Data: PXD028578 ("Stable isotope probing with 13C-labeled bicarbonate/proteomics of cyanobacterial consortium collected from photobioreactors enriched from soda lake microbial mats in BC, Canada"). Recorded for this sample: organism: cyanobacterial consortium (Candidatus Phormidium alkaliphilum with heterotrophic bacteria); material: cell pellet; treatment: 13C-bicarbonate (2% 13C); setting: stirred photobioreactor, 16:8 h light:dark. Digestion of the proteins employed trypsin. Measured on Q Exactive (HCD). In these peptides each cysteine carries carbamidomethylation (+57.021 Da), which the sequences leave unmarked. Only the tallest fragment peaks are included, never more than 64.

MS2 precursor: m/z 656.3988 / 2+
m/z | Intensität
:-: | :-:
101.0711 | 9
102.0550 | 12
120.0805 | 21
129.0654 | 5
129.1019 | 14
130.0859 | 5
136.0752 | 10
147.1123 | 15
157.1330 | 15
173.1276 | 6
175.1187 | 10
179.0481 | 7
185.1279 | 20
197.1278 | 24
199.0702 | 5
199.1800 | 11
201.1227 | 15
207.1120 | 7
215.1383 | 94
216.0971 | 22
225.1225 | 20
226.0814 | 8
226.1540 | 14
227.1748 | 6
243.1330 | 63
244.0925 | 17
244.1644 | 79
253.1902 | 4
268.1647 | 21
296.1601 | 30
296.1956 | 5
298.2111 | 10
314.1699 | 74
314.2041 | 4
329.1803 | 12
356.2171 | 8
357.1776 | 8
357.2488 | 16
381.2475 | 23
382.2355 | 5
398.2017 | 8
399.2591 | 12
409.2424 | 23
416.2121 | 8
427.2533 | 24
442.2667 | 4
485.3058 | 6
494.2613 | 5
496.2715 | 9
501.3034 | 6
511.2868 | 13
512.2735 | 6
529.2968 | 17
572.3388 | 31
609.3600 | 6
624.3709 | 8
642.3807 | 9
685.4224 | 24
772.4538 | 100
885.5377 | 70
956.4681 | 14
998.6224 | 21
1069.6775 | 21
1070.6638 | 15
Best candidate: ELALLSLSQLPK (prob. 0.99)
Theoretical neutral mass: 1310.7810 Da; Error: +1.6 ppm; Explained intensity: 74%; Bond coverage: 10 of 11; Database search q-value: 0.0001; Measured neutral mass: 1310.783 Da; Residues the ladder does not order: E1-L2
Fragment matches: y7+ at 772.4538, a2+ at 215.1383, y2+ at 244.1644, b3+ at 314.1699, y8+ at 885.5377, b2+ at 243.1330, y5+ at 572.3388, b3-H2O+ at 296.1601, y6+ at 685.4224, b4+ at 427.2533, b4-H2O+ at 409.2424, int. SQ at 216.0971, y9+ at 998.6224, b2-H2O+ at 225.1225, int. LA at 185.1279, y3+ at 357.2488, y1+ at 147.1123, int. LS at 201.1227, int. LA-CO at 157.1330, y1-H2O+ at 129.1019, y2-H2O+ at 226.1540, a1+ at 102.0550, a4+ at 399.2591, int. LSQ at 329.1803, int. LL-CO at 199.1800, int. LAL at 298.2111, immonium Q at 101.0711, int. SLSQ at 416.2121, int. LL at 227.1748, b6-H2O+ at 609.3600, y4+ at 485.3058, int. LS-CO at 173.1276, y1-NH3+ at 130.0859, int. LLS-H2O at 296.1956, int. LSQL at 442.2667, int. LLS at 314.2041